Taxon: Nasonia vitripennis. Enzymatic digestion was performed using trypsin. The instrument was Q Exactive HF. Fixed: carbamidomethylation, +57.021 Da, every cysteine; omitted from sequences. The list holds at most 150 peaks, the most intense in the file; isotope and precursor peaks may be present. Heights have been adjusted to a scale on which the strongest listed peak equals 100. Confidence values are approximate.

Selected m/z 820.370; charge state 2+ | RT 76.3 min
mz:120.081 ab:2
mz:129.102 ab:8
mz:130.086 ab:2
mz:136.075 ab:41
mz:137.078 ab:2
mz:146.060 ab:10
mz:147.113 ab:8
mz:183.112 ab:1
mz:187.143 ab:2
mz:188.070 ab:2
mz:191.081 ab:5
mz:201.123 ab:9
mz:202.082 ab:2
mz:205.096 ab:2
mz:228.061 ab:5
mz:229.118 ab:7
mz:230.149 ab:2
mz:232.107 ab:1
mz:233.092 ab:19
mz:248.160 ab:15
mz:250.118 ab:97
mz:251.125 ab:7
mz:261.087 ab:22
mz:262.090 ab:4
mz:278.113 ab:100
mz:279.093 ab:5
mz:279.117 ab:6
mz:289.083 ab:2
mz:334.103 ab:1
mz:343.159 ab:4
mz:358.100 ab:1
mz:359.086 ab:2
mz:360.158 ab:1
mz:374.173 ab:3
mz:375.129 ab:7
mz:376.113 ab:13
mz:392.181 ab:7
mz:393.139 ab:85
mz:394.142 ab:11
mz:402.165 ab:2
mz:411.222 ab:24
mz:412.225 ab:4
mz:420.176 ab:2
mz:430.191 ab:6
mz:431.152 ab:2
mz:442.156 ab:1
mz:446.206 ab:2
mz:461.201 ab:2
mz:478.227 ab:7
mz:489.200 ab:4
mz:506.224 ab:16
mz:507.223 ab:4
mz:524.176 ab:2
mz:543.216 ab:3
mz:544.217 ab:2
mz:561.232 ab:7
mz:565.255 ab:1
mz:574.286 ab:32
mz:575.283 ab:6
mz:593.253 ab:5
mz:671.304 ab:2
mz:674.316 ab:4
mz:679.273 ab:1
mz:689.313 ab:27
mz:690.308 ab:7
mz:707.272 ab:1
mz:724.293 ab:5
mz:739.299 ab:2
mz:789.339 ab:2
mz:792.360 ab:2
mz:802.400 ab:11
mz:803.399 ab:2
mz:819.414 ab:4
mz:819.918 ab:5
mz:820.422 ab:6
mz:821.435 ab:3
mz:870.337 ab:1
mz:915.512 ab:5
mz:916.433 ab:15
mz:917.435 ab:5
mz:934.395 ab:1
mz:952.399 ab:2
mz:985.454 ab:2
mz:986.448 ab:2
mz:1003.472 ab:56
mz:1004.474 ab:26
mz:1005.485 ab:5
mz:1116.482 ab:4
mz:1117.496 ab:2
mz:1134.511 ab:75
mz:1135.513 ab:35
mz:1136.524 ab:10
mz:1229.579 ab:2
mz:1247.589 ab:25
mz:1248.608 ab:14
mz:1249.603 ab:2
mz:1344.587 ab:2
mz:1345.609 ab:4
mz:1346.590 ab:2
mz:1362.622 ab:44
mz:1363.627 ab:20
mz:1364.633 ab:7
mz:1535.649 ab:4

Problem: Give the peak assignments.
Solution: 147.113 y1, 248.160 y2, 411.222 y3, 574.286 y4, 689.313 y5, 802.400 y6, 916.433 y7, 1003.472 y8, 1134.511 y9, 1247.589 y10, 1362.622 y11, 278.113 b2, 393.139 b3, 506.224 b4, 724.293 b6, 129.102 y1-H2O, 130.086 y1-NH3, 230.149 y2-H2O, 671.304 y5-H2O, 985.454 y8-H2O, 1229.579 y10-H2O, 261.087 b2-NH3, 375.129 b3-H2O, 376.113 b3-NH3, 489.200 b4-NH3, 707.272 b6-NH3, 934.395 b8-NH3, 250.118 a2, 478.227 a4, 201.123 internal-DI-CO, 202.082 internal-SN, 229.118 internal-DI, 343.159 internal-NID, 360.158 internal-DIM, 392.181 internal-YDI, 430.191 internal-SNID, 446.206 internal-IMSN, 136.075 immonium Y, 137.078 immonium Y+i, 262.090 b2-NH3+i, 279.117 b2+i, 394.142 b3+i, 412.225 y3+i, 507.223 b4+i, 803.399 y6+i, 917.435 y7+i, 1004.474 y8+i, 1005.485 y8+2i, 1135.513 y9+i, 1136.524 y9+2i, 1363.627 y11+i, 1364.633 y11+2i

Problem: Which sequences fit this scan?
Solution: NYDIMSNIDYYTK (99%)